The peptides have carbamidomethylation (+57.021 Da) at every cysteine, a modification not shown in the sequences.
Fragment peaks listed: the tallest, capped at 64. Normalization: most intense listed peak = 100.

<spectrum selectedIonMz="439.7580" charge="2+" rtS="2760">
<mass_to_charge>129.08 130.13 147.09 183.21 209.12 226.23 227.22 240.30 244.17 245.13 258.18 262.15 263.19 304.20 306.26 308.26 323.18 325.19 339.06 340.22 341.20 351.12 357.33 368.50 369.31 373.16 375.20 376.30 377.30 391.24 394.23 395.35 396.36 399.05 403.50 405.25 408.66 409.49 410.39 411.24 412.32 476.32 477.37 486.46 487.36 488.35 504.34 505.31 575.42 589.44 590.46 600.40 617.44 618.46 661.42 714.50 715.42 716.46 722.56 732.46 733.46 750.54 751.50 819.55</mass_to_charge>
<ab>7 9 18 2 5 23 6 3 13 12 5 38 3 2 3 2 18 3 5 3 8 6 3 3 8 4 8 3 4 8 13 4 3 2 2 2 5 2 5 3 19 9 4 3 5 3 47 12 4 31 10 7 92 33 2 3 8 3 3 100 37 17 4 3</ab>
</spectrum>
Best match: RFSLIDK (0.99)
Mods: none
Chemical formula: C40H67N11O11
Error: -0.8 ppm
Matched intensity: 63%
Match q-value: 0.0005
Measured neutral mass: 877.501 Da
Fragment matches: b6 at 732.46; b5 at 617.44; b4 at 504.34; y2 at 262.15; b6 13C at 733.46; b5 13C at 618.46; y1 at 147.09; y2-H2O at 244.17; b4 13C at 505.31; y1-NH3 at 130.13; a4 at 476.32; b6-NH3 at 715.42; y3 at 375.20; b3 at 391.24; b5-NH3 at 600.40; b4-NH3 at 487.36; b3-H2O at 373.16; y5 at 575.42; y3-H2O at 357.33; b6-NH3 13C at 716.46; b6-H2O at 714.50; y3 13C at 376.30; b2 at 304.20

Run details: Species in the dataset: Mesomycoplasma hyopneumoniae 232 and Mycoplasma feriruminatoris. Experimental condition: strain: 232; material: cells; medium: Hayflick medium without glucose with 0.5% sodium pyruvate; time: 48 h growth. Protease: trypsin. These are CID spectra acquired on LTQ Orbitrap Velos. Fragment tolerance: 0.5 m/z.